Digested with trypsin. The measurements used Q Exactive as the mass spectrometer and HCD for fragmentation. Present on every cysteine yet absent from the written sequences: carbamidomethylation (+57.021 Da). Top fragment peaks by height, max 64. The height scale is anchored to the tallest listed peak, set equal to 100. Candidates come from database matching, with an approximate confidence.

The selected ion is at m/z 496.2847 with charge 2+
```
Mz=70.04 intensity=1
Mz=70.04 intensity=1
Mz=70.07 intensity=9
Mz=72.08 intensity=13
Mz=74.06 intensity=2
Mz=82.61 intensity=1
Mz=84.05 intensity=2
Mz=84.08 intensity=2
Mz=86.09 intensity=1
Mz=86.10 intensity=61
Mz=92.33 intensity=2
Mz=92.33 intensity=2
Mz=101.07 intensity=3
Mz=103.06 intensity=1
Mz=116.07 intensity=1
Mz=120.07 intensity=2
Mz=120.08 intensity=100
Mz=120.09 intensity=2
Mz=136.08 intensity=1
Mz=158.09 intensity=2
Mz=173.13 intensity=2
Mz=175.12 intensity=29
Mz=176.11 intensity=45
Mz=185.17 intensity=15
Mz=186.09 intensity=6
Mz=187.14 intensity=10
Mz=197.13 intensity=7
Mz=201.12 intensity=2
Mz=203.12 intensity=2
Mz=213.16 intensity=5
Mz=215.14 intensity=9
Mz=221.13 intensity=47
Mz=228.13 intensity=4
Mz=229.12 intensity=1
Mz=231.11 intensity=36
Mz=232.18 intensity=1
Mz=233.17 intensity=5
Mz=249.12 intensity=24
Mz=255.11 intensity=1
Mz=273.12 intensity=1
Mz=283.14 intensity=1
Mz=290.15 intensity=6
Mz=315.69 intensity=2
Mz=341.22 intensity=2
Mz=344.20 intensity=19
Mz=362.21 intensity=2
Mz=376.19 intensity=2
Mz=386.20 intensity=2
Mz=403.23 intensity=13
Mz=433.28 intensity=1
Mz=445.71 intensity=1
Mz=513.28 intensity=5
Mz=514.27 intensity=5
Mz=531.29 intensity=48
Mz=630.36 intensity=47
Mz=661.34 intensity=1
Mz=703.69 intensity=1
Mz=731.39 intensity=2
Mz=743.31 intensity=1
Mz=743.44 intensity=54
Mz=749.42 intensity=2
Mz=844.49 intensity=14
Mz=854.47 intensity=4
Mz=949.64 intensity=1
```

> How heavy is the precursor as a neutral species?
A neutral mass of 990.555 Da follows from (m/z − 1.00728) × 2.

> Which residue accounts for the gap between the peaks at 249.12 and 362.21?
The distance between the peaks is 113.09, which fits the residue mass of leucine or isoleucine (L/I), 113.08.

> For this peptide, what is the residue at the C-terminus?
R, that is, arginine.

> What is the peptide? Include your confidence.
{"FTLVQLDR": 0.99}

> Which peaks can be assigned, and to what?
175.12 = y1 +R, 290.15 = y2 +D, 403.23 = y3 +L, 531.29 = y4 +Q, 630.36 = y5 +V, 315.69 = y5^2+, 743.44 = y6 +L, 844.49 = y7 +T, 249.12 = b2 +FT, 362.21 = b3 +L, 158.09 = y1-NH3, 273.12 = y2-NH3, 386.20 = y3-NH3, 513.28 = y4-H2O, 514.27 = y4-NH3, 231.11 = b2-H2O, 344.20 = b3-H2O, 221.13 = a2, 185.17 = LV-CO internal, 187.14 = TL-CO internal, 197.13 = TL-H2O internal, 201.12 = LD-CO internal, 213.16 = LV internal, 215.14 = TL internal, 228.13 = VQ internal, 229.12 = LD internal, 341.22 = LVQ internal, 72.08 = imm(V), 74.06 = imm(T), 84.05 = imm(Q-NH3), 86.10 = imm(L/I), 101.07 = imm(Q), 120.08 = imm(F)